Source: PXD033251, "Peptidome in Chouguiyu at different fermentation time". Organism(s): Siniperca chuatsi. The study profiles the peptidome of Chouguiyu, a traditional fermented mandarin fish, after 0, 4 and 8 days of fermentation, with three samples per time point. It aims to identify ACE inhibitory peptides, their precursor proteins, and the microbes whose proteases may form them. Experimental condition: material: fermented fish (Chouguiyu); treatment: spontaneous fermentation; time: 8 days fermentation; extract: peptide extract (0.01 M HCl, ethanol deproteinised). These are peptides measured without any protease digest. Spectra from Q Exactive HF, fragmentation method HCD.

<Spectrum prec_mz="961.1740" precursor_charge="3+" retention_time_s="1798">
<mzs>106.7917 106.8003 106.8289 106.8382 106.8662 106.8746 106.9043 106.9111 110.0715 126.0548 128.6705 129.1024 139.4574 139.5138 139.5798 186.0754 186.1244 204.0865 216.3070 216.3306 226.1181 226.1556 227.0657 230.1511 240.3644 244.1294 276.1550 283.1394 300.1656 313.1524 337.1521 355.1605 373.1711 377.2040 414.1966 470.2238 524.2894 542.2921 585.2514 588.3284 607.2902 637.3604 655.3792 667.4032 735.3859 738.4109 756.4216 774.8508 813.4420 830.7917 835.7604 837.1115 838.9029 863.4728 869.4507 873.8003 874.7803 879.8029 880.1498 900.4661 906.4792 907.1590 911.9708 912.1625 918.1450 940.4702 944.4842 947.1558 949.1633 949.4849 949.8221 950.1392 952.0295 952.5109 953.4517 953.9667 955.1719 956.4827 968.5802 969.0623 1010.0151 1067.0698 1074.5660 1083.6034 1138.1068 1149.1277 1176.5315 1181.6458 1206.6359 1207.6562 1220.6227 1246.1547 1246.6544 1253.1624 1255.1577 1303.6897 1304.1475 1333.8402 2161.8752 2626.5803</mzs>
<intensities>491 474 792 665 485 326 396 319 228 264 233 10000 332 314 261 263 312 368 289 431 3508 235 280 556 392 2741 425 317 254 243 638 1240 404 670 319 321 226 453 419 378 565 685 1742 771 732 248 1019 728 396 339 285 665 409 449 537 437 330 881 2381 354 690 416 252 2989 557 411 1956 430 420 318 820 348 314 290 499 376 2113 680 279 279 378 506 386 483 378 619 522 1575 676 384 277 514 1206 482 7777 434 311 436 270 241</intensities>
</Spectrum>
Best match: (ac)-SDKPDMTEIARFDKTKLKKTETKE [98%]
Modified residues: acetylation on the N-terminus
Calculated mass: 2880.4903 Da
Precursor error: +3.4 ppm
Share of listed intensity explained: 30%
Cleavages seen: 12 of 23
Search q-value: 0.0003
From protein: Thymosin beta (A0A8T9JBE4)
Measured neutral mass: 2880.500 Da
Peak identities:
m/z 276.1550: y2
m/z 377.2040: y3
m/z 607.2902: y5
m/z 735.3859: y6
m/z 863.4728: y7
m/z 667.4032: y11^2
m/z 968.5802: y16^2
m/z 1083.6034: y18^2
m/z 1149.1277: y19^2
m/z 1206.6359: y20^2
m/z 1255.1577: y21^2
m/z 837.1115: y21^3
m/z 373.1711: b3
m/z 470.2238: b4
m/z 585.2514: b5
m/z 774.8508: b13^2
m/z 838.9029: b14^2
m/z 1010.0151: b17^2
m/z 1138.1068: b19^2
m/z 1253.1624: b21^2
m/z 1303.6897: b22^2
m/z 1246.1547: y21-18^2
m/z 1246.6544: y21-17^2
m/z 227.0657: b2-18
m/z 355.1605: b3-18
m/z 955.1719: precursor-18^3